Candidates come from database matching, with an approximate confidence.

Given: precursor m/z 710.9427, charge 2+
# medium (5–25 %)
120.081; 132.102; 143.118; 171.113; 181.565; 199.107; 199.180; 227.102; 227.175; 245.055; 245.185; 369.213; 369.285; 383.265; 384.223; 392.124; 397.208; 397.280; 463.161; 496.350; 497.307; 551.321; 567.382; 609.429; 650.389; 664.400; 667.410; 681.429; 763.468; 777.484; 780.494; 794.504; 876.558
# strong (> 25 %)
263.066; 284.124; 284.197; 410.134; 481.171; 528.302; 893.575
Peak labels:
y5+: 528.302
int(PEG): 284.124
b9+: 893.575
b3+: 284.197
b4+: 397.280
a2+: 199.180
int(PEGL): 397.208
b8+: 794.504
a4+: 369.285
b2+: 227.175
y1+: 132.102
y2+: 245.185
int(GIIV): 383.265
b9-NH3+: 876.558
b8-NH3+: 777.484
int(VANV): 384.223
b6+: 609.429
Suggested sequence: LIGIIVANVPEGLL (firm, 99%)
Formula: C67H117N15O18
Error: +0.5 ppm
Explained intensity: 40%
Cleavages seen: 8 of 13
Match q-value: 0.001
Observed mass: 1419.871 Da

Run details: The sample was prepared from Homo sapiens. Protein cleavage by chymotrypsin. Setup: Orbitrap Eclipse, HCD.